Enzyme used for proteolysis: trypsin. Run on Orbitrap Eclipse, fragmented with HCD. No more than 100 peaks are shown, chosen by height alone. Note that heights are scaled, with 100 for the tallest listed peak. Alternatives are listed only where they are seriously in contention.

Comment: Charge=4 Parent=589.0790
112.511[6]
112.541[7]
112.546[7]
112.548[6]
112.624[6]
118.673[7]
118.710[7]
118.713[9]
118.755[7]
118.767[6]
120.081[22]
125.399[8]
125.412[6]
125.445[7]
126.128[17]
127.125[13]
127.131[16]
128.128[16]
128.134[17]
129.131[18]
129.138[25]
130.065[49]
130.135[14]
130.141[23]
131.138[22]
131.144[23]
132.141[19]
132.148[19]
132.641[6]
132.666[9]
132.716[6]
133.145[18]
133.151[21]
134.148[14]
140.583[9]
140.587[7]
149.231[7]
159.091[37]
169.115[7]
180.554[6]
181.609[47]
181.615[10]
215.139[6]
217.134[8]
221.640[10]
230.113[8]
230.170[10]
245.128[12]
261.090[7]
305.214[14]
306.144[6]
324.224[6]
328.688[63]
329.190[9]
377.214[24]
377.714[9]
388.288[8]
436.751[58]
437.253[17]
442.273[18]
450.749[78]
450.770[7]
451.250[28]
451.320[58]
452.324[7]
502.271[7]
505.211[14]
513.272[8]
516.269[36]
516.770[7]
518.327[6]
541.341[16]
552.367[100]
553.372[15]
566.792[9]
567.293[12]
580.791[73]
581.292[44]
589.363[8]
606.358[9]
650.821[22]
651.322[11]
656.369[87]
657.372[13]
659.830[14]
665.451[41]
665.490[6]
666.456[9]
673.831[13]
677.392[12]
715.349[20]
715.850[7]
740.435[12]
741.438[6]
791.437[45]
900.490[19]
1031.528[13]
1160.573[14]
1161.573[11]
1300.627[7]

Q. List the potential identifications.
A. {"(tmtpro)-HVDPFMEWTQIITK(tmtpro)": "almost certain, 99%"}

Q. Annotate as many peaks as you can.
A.
- y1 +K(tmtpro), 451.320
- y2 +T, 552.367
- y3 +I, 665.451
- b1 +(tmtpro)-H, 442.273
- b1²⁺, 221.640
- b2 +V, 541.341
- b3 +D, 656.369
- b3²⁺, 328.688
- b4²⁺ +P, 377.214
- b5 +F, 900.490
- b5²⁺, 450.749
- b6 +M, 1031.528
- b6²⁺, 516.269
- b7 +E, 1160.573
- b7²⁺, 580.791
- b8²⁺ +W, 673.831
- y3-H2O²⁺, 324.224
- b9-H2O²⁺, 715.349
- int IT, 215.139
- int PF-CO, 217.134
- int TQ, 230.113
- int PF, 245.128
- int ME, 261.090
- int PFME, 505.211
- imm. F, 120.081
- imm. W, 159.091
- intact tag, 305.214
- reporter, 126.128
- reporter, 127.125
- reporter, 127.131
- reporter, 128.128
- reporter, 128.134
- reporter, 129.131
- reporter, 129.138
- reporter, 130.135
- reporter, 130.141
- reporter, 131.138
- reporter, 131.144
- reporter, 132.141
- reporter, 132.148
- reporter, 133.145
- reporter, 133.151
- reporter, 134.148
- b3²⁺ 13C, 329.190
- b4²⁺ 13C, 377.714
- b5²⁺ 13C, 451.250
- y1 13C, 452.324
- b6²⁺ 13C, 516.770
- y2 13C, 553.372
- b7²⁺ 13C, 581.292
- b3 13C, 657.372
- y3 13C, 666.456
- b9-H2O²⁺ 13C, 715.850
- b7 13C, 1161.573

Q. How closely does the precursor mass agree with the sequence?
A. Error in ppm: +3.0 (calculated m/z 589.0772).

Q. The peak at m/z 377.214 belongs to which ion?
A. m/z 377.214: b4²⁺, the first 4 residues (HVDP), charge 2+.

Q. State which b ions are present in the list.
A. b1, b2, b3, b4, b5, b6, b7 and b8.

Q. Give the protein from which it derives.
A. Mediator of RNA polymerase II transcription subunit 12 (MED12, Q93074), residues 179 to 192.